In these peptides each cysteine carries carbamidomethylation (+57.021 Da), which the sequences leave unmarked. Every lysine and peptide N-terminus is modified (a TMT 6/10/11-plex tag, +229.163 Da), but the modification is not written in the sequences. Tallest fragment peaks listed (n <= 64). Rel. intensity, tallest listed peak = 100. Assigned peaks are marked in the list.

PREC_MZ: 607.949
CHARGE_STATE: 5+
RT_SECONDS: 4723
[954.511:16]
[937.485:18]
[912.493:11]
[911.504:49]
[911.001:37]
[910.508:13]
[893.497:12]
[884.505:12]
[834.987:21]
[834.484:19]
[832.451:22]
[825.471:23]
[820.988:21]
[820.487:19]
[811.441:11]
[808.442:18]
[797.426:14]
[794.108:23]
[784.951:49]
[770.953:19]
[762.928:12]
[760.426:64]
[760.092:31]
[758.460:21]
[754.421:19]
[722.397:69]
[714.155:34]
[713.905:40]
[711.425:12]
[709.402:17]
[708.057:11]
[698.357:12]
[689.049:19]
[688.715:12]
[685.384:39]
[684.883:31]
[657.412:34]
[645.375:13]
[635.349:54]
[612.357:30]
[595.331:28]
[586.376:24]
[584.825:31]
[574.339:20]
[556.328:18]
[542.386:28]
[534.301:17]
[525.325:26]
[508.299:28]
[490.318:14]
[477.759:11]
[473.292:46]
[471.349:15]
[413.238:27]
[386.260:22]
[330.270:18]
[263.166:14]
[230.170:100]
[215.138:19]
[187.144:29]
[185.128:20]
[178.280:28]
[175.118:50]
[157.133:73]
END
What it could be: no confident match
Measured neutral mass: 3034.709 Da

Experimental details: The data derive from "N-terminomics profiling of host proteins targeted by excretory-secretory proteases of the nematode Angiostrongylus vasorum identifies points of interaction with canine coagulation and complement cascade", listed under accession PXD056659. Species in the dataset: Canis lupus familiaris and Angiostrongylus vasorum. Sample conditions: material: serum; health: healthy; tmt channels: Angiostrongylus vasorum ESP-treated and PBS control, 5 dogs each; extract: post-polymer N-terminal peptides (TAILS). Digest: trypsin. The spectra come from Orbitrap Fusion Lumos, and fragmentation was by HCD.